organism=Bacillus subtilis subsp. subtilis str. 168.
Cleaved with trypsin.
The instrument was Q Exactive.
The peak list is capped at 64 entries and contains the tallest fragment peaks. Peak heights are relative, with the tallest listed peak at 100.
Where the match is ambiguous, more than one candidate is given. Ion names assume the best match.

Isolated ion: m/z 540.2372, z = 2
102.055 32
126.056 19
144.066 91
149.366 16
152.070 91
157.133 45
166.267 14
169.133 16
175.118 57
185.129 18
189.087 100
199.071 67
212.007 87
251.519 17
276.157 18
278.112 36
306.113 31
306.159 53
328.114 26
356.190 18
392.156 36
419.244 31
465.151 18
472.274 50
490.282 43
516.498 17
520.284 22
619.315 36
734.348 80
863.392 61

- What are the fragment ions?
  175.118 y1 +R
306.159 y2 +M
419.244 y3 +L
490.282 y4 +A
619.315 y5 +E
734.348 y6 +D
863.392 y7 +E
199.071 b2-H2O
328.114 b3-H2O
189.087 a2
157.133 internal AL-CO
185.129 internal AL
102.055 immonium E

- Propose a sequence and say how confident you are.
  DTEDEALMR
P(correct): 99%
Competing matches: none

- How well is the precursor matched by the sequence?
  Calculated m/z 540.2373 implies an error of -0.2 ppm.

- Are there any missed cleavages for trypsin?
  None present.

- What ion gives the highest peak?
  The ion at m/z 189.087 is a2, corresponding to the first 2 residues (DT), charge 1+, minus CO.